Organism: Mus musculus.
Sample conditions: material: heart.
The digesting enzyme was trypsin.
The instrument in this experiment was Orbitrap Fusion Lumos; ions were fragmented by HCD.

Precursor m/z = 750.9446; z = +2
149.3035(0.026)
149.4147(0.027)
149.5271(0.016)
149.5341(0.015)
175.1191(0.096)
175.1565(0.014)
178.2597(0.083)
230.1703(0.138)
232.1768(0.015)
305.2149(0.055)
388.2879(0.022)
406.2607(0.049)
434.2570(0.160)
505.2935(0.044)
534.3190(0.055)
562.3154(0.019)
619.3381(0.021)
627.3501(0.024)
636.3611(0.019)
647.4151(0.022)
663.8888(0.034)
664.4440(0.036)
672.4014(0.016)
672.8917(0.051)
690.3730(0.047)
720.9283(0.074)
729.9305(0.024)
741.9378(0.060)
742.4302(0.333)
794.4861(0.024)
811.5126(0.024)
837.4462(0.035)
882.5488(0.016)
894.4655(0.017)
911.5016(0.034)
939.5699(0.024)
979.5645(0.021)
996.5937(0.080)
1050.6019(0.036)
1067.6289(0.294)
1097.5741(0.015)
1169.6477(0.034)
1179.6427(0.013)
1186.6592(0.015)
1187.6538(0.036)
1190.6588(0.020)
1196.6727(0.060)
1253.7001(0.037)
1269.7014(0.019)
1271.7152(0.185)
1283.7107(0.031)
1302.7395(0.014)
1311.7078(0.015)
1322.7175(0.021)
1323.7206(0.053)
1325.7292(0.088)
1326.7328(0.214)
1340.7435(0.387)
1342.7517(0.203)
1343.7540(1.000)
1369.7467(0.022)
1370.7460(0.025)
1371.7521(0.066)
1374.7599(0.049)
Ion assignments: [(175.1191, "y1"), (305.2149, "intact tag"), (406.2607, "y4^2"), (434.2570, "b1"), (505.2935, "b2"), (534.3190, "y8^2"), (562.3154, "b3"), (619.3381, "b4"), (647.4151, "y3-NH3"), (663.8888, "b8^2"), (664.4440, "y3"), (690.3730, "b5"), (741.9378, "prec-H2O^2"), (742.4302, "prec-NH3^2"), (794.4861, "y4-NH3"), (811.5126, "y4"), (837.4462, "b6"), (882.5488, "y5"), (894.4655, "b7"), (939.5699, "y6"), (979.5645, "y7-NH3"), (996.5937, "y7"), (1050.6019, "y8-NH3"), (1067.6289, "y8")]
Peptide call: [+304.2071]-EAGGAFGK[+304.2071]R
Certainty: very high
Molecular formula: C54[13C]14H111N15[15N]4O18
Precursor mass error: +2.7 ppm
Bond coverage: 8 of 8
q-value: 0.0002
Protein match: ATPase inhibitor, mitochondrial (Atp5if1, O35143)
Location: 42-50
Order taken from the database: none